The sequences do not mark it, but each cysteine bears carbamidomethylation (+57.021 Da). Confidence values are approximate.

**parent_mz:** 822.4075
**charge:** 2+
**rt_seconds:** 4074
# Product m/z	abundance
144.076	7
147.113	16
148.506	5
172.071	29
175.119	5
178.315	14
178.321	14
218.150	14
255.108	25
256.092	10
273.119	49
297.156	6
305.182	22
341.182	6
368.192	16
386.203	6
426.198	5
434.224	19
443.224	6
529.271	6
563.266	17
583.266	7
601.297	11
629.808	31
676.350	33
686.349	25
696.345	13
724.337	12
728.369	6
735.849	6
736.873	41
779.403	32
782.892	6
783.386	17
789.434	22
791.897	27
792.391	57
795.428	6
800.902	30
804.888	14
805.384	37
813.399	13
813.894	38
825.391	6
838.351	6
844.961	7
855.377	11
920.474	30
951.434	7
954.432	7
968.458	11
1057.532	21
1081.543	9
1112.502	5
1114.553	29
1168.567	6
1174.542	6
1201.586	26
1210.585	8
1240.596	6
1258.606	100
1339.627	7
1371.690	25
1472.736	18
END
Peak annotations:
1258.606: y12
273.119: b2
736.873: y14^2
813.894: prec-NH3^2
676.350: y6
629.808: y12^2
920.474: y8
1114.553: y10
172.071: b1
1201.586: y11
255.108: b2-H2O
1371.690: y13
686.349: y13^2
789.434: y7
305.182: y3
1057.532: y9
434.224: y4
1472.736: y14
563.266: y5
147.113: y1
368.192: b3-H2O
218.150: y2
696.345: a7
813.399: prec-H2O^2
724.337: b7
855.377: b8
968.458: b9
601.297: y11^2
256.092: b2-NH3
1081.543: b10
1210.585: b11
144.076: a1
1339.627: b12
951.434: b9-NH3
1240.596: y12-H2O
386.203: b3
443.224: b4
529.271: y9^2
838.351: b8-NH3
426.198: b4-NH3
Top hit: [Carbamyl]-QTLGSGHMILEESAK (prob. 75%)

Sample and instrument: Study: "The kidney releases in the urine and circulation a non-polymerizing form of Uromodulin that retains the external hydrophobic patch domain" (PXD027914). Recorded for this sample: organism: Homo sapiens; method: Orbitrap Fusion Lumos, trypsin digest, EThcD. Enzyme used for proteolysis: trypsin. The fragments were produced by HCD.